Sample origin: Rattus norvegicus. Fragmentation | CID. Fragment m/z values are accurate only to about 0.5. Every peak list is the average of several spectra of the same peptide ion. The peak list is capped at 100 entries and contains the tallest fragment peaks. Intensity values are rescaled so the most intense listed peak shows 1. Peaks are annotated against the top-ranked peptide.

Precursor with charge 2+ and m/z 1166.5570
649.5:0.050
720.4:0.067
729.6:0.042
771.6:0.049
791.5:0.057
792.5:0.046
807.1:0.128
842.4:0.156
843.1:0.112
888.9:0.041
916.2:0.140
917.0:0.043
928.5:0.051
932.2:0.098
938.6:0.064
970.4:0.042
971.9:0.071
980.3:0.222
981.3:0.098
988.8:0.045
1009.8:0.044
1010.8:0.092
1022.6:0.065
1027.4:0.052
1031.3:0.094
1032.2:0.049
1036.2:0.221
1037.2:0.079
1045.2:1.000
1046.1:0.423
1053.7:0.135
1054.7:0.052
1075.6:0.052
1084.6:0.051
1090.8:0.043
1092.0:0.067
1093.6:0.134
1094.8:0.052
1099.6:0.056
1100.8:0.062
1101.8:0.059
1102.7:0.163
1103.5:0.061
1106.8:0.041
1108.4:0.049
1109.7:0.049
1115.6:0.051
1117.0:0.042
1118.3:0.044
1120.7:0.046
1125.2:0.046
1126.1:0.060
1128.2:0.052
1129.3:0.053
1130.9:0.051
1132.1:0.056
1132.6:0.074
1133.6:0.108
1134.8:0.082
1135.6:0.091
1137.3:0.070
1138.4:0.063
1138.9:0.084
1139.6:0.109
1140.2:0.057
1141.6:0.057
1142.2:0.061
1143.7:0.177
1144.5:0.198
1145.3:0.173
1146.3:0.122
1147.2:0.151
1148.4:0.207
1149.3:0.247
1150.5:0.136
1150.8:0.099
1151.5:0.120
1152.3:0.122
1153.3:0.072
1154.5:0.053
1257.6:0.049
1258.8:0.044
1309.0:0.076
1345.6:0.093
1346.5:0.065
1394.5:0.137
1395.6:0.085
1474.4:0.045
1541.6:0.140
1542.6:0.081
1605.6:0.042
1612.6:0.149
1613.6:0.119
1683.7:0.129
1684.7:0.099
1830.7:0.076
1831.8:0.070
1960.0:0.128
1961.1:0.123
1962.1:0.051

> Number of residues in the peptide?
Peptide length = 20 residues.

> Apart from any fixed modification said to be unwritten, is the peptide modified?
No, there is none to report.

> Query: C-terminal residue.
K (lysine).

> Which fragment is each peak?
720.4 y6
791.5 y7
842.4 b15(2+)
928.5 y16(2+)
1045.2 b18(2+)
1053.7 y18(2+)
1075.6 y9
1093.6 b19(2+)
1132.6 y10
1143.7 b9
1257.6 b11
1345.6 y12
1346.5 y12 isotope
1394.5 b12
1395.6 b12 isotope
1541.6 b13
1542.6 b13 isotope
1605.6 y14
1612.6 b14
1613.6 b14 isotope
1683.7 b15
1684.7 b15 isotope
1830.7 b16
1831.8 b16 isotope
1960.0 b17
1961.1 b17 isotope

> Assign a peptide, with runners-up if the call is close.
LISYSYMERGGHFAAFEEPK
Confidence: confident

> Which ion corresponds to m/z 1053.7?
That's y18(2+) at m/z 1053.7, in other words the last 18 residues (SYSYMERGGHFAAFEEPK), charge 2+.

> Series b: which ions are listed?
b9, b11, b12, b13, b14, b15, b16, b17, b18 and b19.

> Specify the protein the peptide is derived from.
Epoxide hydrolase 1 (Ephx1, P07687), residues 420 to 439.

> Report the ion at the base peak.
The m/z 1045.2 peak is b18(2+), meaning the first 18 residues (LISYSYMERGGHFAAFEE), charge 2+.